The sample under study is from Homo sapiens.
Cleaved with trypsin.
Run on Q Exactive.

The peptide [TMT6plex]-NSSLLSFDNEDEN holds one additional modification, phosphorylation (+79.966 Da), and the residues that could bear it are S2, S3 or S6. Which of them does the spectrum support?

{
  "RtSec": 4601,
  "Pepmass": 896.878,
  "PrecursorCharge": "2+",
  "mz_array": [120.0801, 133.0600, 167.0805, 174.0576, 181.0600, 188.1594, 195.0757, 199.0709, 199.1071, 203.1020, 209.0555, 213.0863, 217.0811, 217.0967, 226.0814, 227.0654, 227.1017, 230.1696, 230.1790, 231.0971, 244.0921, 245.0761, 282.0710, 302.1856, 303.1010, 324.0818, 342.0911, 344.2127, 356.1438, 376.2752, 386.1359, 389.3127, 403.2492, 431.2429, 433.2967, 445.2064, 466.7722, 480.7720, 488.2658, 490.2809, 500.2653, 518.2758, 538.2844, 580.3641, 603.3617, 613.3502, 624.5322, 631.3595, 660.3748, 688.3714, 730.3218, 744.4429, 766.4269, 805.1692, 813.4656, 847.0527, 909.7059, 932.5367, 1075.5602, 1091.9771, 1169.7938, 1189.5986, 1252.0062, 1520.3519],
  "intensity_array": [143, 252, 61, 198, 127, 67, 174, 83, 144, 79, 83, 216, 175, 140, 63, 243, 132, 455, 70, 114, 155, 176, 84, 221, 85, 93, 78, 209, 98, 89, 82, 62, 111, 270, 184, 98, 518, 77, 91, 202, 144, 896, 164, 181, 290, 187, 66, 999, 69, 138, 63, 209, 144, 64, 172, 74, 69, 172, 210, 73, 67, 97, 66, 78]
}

A modification at S6 accounts for b(3) at 518.2758, b(4) at 631.3595 and b(5) at 744.4429, whereas one at S3 does not. Evidence: b(2) at 431.2429, b(3) at 518.2758 and b(4) at 631.3595. Fits S6. Does not fit S2. It sits on S6: [TMT6plex]-NSSLLS[Phospho]FDNEDEN.

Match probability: 0.99
Peak assignments:
ion	m/z
b(4)	631.3595
b(3)	518.2758
intact tag	230.1696
a(4)	603.3617
b(2)	431.2429
y(1)	133.0600
b(8)-H3PO4	1075.5602
b(1)	344.2127
b(5)	744.4429
a(3)	490.2809
b(4)-H2O	613.3502
y(2)-NH3	245.0761
b(6)-H3PO4	813.4656
y(2)-H2O	244.0921
b(3)-H2O	500.2653
imm(F)	120.0801
a(2)	403.2492
b(9)-H3PO4	1189.5986